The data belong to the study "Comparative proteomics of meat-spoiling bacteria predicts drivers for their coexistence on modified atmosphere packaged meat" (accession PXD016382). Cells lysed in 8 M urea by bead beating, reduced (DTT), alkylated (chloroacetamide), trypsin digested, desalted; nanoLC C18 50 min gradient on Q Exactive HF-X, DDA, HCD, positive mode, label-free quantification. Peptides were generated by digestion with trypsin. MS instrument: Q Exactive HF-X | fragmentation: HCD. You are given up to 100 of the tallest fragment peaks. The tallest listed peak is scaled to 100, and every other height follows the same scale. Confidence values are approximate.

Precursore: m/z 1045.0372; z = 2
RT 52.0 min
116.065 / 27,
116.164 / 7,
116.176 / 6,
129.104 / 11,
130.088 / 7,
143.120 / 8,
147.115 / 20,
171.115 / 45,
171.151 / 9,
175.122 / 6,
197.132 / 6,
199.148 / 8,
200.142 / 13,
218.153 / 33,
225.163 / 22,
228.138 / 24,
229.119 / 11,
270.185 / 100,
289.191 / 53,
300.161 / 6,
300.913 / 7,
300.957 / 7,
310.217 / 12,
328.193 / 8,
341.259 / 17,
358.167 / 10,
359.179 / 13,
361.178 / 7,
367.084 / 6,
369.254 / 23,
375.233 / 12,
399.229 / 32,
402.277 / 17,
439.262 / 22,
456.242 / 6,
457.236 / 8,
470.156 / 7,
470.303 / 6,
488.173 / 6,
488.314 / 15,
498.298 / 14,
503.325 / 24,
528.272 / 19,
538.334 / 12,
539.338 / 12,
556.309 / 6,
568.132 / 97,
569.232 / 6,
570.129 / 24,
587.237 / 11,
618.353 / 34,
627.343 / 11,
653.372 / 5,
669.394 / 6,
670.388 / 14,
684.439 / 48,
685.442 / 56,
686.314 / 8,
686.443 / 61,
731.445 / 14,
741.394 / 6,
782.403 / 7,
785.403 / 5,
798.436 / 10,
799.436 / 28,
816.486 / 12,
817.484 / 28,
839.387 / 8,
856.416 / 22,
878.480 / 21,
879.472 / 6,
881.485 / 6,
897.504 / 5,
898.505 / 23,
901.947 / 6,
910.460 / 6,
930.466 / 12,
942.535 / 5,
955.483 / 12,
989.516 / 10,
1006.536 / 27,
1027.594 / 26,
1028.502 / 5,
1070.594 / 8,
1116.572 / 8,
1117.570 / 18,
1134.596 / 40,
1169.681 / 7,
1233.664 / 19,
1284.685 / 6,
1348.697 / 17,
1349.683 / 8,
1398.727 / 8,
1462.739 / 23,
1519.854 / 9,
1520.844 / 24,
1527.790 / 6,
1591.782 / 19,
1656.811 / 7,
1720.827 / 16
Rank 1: VAVVEENDVQQM[Oxidation]IDTLAAK (0.90)
Mods: oxidation on M12; Calculated monoisotopic mass: 2088.0409 Da; Share of listed intensity explained: 47%; Cleavages seen: 17 of 18; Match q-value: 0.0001; Protein match: Aldehyde-alcohol dehydrogenase (adhE, A0AAW9JXB7); Residues: 10-28; Taxon: Carnobacterium maltaromaticum; Observed mass: 2088.060 Da
Ions assigned: y1-H2O = 129.10; y1-NH3 = 130.09; a2 = 143.12; y1 = 147.12; b2 = 171.12; y2-H2O = 200.14; y2 = 218.15; b3 = 270.19; y3 = 289.19; int. VVE = 328.19; a4 = 341.26; int. VEE = 358.17; b4 = 369.25; int. AVVE = 399.23; y4 = 402.28; int. VVEE = 457.24; a5 = 470.30; b5 = 498.30; y5 = 503.33; y6 = 618.35; b6 = 627.34; y7 = 731.45; b7 = 741.39; b8-NH3 = 839.39; b8 = 856.42; y8 = 878.48; y16-NH3(2+) = 901.95; y16(2+) = 910.46; y9-CH4SO = 942.54; b9 = 955.48; y9-NH3 = 989.52; y9 = 1006.54; y10-CH4SO = 1070.59; y10-NH3 = 1117.57; y10 = 1134.60; y11 = 1233.66; y12 = 1348.70; y13 = 1462.74; y14-CH4SO = 1527.79; y14 = 1591.78; y15 = 1720.83